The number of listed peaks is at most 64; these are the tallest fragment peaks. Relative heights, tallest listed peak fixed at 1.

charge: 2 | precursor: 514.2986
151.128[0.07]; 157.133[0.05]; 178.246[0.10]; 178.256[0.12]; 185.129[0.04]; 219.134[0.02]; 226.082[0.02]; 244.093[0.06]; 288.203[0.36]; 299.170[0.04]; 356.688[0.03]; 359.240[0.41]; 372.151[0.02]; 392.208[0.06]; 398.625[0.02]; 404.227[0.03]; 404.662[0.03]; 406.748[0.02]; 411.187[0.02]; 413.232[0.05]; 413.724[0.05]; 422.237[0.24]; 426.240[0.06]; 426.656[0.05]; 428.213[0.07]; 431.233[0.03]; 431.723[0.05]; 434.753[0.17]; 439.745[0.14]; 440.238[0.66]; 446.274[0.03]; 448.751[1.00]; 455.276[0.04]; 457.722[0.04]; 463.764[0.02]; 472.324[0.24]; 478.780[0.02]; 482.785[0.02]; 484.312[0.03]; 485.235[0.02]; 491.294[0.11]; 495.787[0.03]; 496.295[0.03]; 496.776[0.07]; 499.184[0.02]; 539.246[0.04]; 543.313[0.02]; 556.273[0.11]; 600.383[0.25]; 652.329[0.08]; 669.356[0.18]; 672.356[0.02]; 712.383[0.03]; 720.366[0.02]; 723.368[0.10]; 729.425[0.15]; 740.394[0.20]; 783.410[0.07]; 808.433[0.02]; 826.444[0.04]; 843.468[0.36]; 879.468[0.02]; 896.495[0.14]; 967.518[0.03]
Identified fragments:
ion	m/z
a2	157.133
b2	185.129
int NE-H2O	226.082
int NE	244.093
y2	288.203
b3	299.170
y3	359.240
int NEQ	372.151
b4-NH3	411.187
y7-H2O++	413.232
y7-NH3++	413.724
y7++	422.237
b4	428.213
b8-H2O++	439.745
b8-NH3++	440.238
b8++	448.751
y4	472.324
y8++	478.780
int LNEQ	485.235
b5-NH3	539.246
b5	556.273
y5	600.383
b6-NH3	652.329
b6	669.356
b7-NH3	723.368
y6	729.425
b7	740.394
y7-NH3	826.444
y7	843.468
b8-NH3	879.468
b8	896.495
Shortlist:
- ALNEQIARL, probability 99%
Modifications: none; Chemical formula: C44H78N14O14; Theoretical neutral mass: 1026.5822 Da; Error: +0.4 ppm; Cleavages seen: 8 of 8; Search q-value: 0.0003; Protein match: Kinetochore protein NDC80 homolog (NDC80, O14777); Residues: 274-282; Protein's organism: Homo sapiens; Measured neutral mass: 1026.583 Da; Order not shown by the fragments: none

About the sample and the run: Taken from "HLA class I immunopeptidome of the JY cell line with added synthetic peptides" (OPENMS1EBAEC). The sample is from Homo sapiens. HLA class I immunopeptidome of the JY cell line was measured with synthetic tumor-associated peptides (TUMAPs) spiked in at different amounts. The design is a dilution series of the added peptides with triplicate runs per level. Conditions of this sample: strain: JY cell line. The peptides under study were measured in the absence of a protease digestion step. Fragmentation used: CID.